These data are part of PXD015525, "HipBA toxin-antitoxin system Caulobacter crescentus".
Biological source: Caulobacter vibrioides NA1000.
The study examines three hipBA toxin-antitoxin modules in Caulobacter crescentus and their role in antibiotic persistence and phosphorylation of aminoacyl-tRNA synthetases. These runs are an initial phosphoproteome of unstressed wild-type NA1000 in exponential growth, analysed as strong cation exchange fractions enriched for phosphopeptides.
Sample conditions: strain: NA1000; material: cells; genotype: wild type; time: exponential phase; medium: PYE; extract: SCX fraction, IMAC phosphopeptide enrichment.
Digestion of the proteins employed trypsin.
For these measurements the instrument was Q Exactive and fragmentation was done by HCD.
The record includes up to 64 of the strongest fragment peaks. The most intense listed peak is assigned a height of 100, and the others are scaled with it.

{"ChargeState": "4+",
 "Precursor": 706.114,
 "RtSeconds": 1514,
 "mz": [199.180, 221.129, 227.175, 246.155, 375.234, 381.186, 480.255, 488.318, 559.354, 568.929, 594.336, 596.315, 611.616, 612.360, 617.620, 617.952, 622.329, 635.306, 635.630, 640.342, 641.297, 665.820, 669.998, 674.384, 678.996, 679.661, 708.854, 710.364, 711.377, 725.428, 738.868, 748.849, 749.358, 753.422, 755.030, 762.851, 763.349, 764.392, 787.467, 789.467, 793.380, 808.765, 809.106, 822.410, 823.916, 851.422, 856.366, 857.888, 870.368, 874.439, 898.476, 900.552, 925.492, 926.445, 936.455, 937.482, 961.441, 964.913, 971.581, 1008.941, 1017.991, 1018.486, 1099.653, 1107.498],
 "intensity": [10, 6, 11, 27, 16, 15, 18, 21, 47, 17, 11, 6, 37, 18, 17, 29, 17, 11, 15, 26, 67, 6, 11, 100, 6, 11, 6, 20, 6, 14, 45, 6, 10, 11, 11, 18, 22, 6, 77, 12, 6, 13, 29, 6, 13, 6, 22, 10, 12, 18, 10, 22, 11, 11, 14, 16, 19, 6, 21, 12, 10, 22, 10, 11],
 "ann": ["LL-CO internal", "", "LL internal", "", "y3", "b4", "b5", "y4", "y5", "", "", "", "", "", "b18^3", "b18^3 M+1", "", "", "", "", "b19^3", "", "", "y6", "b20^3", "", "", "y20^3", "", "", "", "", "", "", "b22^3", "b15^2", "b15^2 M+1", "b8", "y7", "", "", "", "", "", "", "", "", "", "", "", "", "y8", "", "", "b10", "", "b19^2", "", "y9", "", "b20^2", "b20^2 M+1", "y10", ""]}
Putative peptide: VSGHVVNAGDGQHEHPTQALLDALSIR
Estimated confidence: confident
Mods: none
Molecular formula: C120H193N39O40
Theoretical neutral mass: 2820.4267 Da
Bonds covered: 14 of 26
Precursor neutral mass: 2820.427 Da
Stretches of unproven order: V1-H4, V6-N7, G9-D10, G11-H15, P16-T17, S25-R27